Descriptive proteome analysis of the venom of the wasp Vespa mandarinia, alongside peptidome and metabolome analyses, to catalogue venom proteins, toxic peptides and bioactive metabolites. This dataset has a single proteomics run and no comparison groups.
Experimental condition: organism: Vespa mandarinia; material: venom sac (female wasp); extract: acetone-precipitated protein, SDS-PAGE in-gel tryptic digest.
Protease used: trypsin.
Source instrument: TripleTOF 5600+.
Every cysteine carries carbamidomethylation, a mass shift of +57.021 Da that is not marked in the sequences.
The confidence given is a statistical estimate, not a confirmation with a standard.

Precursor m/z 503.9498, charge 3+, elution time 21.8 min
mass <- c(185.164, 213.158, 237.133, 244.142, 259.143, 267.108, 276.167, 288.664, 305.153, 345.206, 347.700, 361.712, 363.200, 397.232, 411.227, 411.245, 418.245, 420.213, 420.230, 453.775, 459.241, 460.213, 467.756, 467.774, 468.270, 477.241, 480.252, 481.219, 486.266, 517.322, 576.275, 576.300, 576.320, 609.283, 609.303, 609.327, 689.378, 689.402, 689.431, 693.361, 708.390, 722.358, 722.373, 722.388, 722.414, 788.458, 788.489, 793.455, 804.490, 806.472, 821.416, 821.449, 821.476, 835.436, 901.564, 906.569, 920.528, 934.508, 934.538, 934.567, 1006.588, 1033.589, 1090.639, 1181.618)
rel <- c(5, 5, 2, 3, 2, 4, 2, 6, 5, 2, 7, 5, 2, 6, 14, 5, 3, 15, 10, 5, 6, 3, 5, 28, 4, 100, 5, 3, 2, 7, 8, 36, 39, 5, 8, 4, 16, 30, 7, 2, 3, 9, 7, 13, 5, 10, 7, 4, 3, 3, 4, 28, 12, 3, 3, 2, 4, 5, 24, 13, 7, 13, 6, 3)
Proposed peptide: KDVHEIVLVGGSTR
P(correct): 0.99
Formula: C65H112N20O21
Calculated monoisotopic mass: 1508.8311 Da
Precursor mass error: -2.3 ppm
Neutral mass: 1508.828 Da
Stretches of unproven order: K1-H4, T13-R14
Labelled peaks:
| m/z | ion |
|---|---|
| 276.17 | y2 |
| 363.20 | y3 |
| 420.21 | y4 |
| 477.24 | y5 |
| 576.30 | y6 |
| 288.66 | y6++ |
| 689.40 | y7 |
| 345.21 | y7++ |
| 788.46 | y8 |
| 901.56 | y9 |
| 480.25 | b4 |
| 609.30 | b5 |
| 305.15 | b5++ |
| 722.39 | b6 |
| 821.45 | b7 |
| 411.23 | b7++ |
| 934.54 | b8 |
| 467.77 | b8++ |
| 1033.59 | b9 |
| 1090.64 | b10 |
| 259.14 | y2-NH3 |
| 460.21 | y5-NH3 |
| 609.33 | b12-NH3++ |
| 793.46 | a7 |
| 185.16 | int. IV-CO |
| 213.16 | int. IV |
| 237.13 | int. VH |
| 267.11 | int. HE |